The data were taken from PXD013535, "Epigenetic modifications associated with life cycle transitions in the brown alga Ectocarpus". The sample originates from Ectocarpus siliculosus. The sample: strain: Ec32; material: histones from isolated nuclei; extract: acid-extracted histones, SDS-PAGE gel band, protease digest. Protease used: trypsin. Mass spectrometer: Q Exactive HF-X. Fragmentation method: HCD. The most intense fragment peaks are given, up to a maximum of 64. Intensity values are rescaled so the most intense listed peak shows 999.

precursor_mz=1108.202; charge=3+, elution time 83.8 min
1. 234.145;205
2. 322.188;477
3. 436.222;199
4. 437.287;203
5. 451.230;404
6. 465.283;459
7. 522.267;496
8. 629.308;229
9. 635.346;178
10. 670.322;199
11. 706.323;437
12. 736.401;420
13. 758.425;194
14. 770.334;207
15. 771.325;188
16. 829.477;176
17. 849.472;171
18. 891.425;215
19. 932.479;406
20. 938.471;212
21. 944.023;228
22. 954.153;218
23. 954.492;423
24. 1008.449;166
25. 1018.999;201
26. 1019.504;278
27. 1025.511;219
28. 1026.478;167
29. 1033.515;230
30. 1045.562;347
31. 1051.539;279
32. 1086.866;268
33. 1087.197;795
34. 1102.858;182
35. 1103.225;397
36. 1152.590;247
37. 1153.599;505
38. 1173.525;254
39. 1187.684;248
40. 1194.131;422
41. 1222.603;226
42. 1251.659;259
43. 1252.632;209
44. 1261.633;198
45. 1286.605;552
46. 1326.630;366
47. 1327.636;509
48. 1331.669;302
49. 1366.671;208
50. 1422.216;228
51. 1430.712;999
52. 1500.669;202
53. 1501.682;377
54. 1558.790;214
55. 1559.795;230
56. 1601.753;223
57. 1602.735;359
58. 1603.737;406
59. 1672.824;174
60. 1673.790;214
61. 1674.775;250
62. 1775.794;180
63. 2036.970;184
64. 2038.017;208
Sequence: M[+15.9949]RVTQGCFSFLPDLSDDQIKQQVAYAMSK
Reliability: good, 90%
Mods: oxidation on M1
Monoisotopic mass: 3321.5832 Da
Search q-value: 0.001
Taxon: Ectocarpus siliculosus
Precursor neutral mass: 3321.584 Da
Explained peaks: 234.145 y2 | 436.222 y4 | 670.322 y6 | 1008.449 b9-18 | 1018.999 y18(2+) | 1019.504 y18(2+) isotope | 1025.511 y9 | 1086.866 prec-64(3+) | 1087.197 prec-64(3+) isotope | 1153.599 y10 | 1173.525 b10 | 1222.603 b11-64 | 1286.605 b11 | 2036.970 y18